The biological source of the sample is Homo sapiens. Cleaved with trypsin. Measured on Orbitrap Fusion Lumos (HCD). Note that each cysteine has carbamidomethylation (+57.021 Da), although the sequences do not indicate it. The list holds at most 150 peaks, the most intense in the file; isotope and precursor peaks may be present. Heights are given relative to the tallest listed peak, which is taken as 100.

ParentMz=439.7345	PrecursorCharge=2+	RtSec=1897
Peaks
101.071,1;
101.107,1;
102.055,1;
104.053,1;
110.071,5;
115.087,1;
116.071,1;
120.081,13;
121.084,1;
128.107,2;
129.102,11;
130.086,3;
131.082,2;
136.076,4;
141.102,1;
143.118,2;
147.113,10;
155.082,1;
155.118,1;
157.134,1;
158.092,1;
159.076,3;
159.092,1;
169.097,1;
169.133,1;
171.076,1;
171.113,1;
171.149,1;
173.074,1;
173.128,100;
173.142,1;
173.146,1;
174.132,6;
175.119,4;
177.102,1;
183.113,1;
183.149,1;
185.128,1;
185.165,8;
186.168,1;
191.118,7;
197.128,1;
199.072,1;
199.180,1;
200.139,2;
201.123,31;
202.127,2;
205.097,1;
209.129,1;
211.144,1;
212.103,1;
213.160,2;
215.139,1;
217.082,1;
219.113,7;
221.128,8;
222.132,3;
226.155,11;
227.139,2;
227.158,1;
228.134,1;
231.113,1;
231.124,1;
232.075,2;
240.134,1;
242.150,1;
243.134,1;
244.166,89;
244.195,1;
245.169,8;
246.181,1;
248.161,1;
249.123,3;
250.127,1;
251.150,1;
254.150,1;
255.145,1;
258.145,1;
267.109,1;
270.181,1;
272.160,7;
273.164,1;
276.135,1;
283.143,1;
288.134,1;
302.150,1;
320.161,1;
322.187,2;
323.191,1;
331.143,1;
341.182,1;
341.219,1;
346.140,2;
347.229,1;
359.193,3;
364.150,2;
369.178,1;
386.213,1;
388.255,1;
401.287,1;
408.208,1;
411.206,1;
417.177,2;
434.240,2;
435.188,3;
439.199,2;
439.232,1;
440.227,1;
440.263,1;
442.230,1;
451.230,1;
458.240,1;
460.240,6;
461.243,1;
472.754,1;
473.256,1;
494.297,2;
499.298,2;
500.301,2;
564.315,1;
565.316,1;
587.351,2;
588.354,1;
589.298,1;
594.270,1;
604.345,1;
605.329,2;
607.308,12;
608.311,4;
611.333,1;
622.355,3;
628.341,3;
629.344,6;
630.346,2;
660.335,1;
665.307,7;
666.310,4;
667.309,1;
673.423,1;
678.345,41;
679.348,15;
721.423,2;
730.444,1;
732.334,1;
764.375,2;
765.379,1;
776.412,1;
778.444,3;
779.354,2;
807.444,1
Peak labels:
m/z 147.11: y1
m/z 244.17: y2
m/z 359.19: y3
m/z 460.24: y4
m/z 607.31: y5
m/z 678.35: y6
m/z 201.12: b2
m/z 272.16: b3
m/z 129.10: y1-H2O
m/z 130.09: y1-NH3
m/z 226.16: y2-H2O
m/z 227.14: y2-NH3
m/z 341.18: y3-H2O
m/z 442.23: y4-H2O
m/z 589.30: y5-H2O
m/z 660.34: y6-H2O
m/z 183.11: b2-H2O
m/z 254.15: b3-H2O
m/z 173.13: a2
m/z 157.13: int(LA-CO)
m/z 185.13: int(LA)
m/z 191.12: int(AF-CO)
m/z 199.07: int(TD-H2O)
m/z 217.08: int(TD)
m/z 219.11: int(AF)
m/z 221.13: int(FT-CO)
m/z 231.11: int(FT-H2O)
m/z 249.12: int(FT)
m/z 302.15: int(AFT-H2O)
m/z 320.16: int(AFT)
m/z 346.14: int(FTD-H2O)
m/z 364.15: int(FTD)
m/z 435.19: int(AFTD)
m/z 101.11: K immonium
m/z 120.08: F immonium
m/z 121.08: F immonium M+1
m/z 174.13: a2 M+1
m/z 202.13: b2 M+1
m/z 227.16: y2-H2O M+1
m/z 245.17: y2 M+1
m/z 250.13: int(FT) M+1
m/z 273.16: b3 M+1
m/z 461.24: y4 M+1
m/z 608.31: y5 M+1
m/z 679.35: y6 M+1
Proposed sequence: SLAFTDPK
How sure: confident
Formula: C40H63N9O13
Calculated monoisotopic mass: 877.4545 Da
Share of listed intensity explained: 73%
Backbone bonds with an ion: 6 of 7
From protein: Flavin-containing monooxygenase 5 (FMO5, P49326)
Residues: 451-458
Protein's organism: Homo sapiens
Cleavage: one end was not made by the enzyme